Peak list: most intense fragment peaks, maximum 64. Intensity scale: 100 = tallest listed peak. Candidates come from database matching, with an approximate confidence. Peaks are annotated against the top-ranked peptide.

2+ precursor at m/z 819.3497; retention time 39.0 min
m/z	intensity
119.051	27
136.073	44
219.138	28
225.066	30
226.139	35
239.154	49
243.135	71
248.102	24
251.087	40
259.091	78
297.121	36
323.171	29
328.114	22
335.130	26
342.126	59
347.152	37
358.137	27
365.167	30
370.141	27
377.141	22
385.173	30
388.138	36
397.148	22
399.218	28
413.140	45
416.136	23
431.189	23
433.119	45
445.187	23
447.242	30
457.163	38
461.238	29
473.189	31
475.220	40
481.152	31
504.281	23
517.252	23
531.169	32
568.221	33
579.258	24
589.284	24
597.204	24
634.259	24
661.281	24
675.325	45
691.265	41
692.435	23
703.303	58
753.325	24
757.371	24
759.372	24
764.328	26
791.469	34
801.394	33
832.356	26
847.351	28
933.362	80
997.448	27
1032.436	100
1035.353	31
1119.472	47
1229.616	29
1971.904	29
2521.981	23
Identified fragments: 457.163 = b4, 703.303 = b6 +FV, 933.362 = b8 +DD, 1032.436 = b9 +V, 1119.472 = b10 +S, 243.135 = y2-H2O, 388.138 = int. EEE, 431.189 = int. DVSE
Proposed sequence: DPEDFVDDVSEEEL
Estimated confidence: 90%
Modified residues: none | Calculated mass: 1636.6628 Da | Error: +13.4 ppm | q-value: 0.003 | Source protein: Eukaryotic translation initiation factor 3 subunit B (EIF3B, P55884) | Position in protein: 155-168 | Observed mass: 1636.685 Da | Order not fixed by the main ion series: D1-D4, F5-V6, E11-L14

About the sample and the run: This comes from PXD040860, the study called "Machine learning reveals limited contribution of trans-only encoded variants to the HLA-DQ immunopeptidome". The analysed material came from Homo sapiens. Experimental condition: run type: fraction series; strain: IHW09023; material: HLA-homozygous B lymphoblastoid cells; medium: RPMI with 15% fetal bovine serum and sodium pyruvate; extract: HLA-DQ-bound peptides (SPVL3 antibody affinity eluate); fraction: RP-HPLC fraction 23. Digestion protocol: none (no protease). MS used: TripleTOF 5600.